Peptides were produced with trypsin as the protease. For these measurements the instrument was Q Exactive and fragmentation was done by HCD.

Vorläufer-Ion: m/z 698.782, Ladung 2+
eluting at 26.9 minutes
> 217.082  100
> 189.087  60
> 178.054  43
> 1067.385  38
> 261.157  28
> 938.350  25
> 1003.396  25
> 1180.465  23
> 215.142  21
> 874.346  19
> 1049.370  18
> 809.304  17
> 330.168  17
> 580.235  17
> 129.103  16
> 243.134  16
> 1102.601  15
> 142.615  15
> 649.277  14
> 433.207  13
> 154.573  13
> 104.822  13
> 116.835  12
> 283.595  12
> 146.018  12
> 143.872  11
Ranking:
  SELEENDM[Oxidation]GDNK: 99%
Mods: oxidation on M8
Intensity explained: 71%
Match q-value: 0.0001
Measured neutral mass: 1395.549 Da
Order not shown by the fragments: S1-E2, N6-D7, G9-D10, N11-K12
Fragment matches:
m/z 261.157: y2
m/z 433.207: y4
m/z 580.235: y5
m/z 809.304: y7
m/z 938.350: y8
m/z 1067.385: y9
m/z 1180.465: y10
m/z 217.082: b2
m/z 330.168: b3
m/z 129.103: y1-H2O
m/z 874.346: y8-CH4SO
m/z 1003.396: y9-CH4SO
m/z 1049.370: y9-H2O
m/z 189.087: a2
m/z 243.134: internal EL